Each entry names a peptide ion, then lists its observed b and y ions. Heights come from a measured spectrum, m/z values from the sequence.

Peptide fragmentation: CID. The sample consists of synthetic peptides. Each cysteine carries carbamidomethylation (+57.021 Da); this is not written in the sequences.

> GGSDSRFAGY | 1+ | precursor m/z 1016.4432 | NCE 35
310.14	1	y3
317.11	1	b4
404.14	1	b5
457.21	1	y4
560.24	6	b6
613.31	1	y5
700.34	100	y6
707.31	1	b7
778.35	1	b8
815.37	1	y7
835.37	6	b9
902.40	1	y8
959.42	1	y9

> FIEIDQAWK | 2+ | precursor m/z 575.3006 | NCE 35
261.16	26	b2
324.16	1	y5++
333.19	5	y2
390.20	13	b3
404.23	3	y3
445.22	1	y7++
501.77	2	y8++
503.29	6	b4
532.29	5	y4
618.31	3	b5
647.31	19	y5
746.37	1	b6
760.40	26	y6
817.41	4	b7
889.44	100	y7
1002.53	2	y8
1003.49	9	b8

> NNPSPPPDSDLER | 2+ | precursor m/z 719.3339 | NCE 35
229.09	4	b2
304.16	1	y2
326.15	2	b3
413.18	14	b4
416.20	1	y7++
417.25	1	y3
464.72	1	y8++
510.23	1	b5
513.25	46	y9++
532.27	1	y4
556.76	1	y10++
605.29	100	y11++
607.28	1	b6
619.30	3	y5
662.31	4	y12++
704.34	1	b7
734.33	1	y6
819.36	1	b8
831.38	3	y7
906.40	1	b9
928.44	9	y8
1021.42	1	b10
1025.49	87	y9
1112.52	6	y10
1134.51	1	b11
1209.57	15	y11
1263.55	1	b12
1323.62	1	y12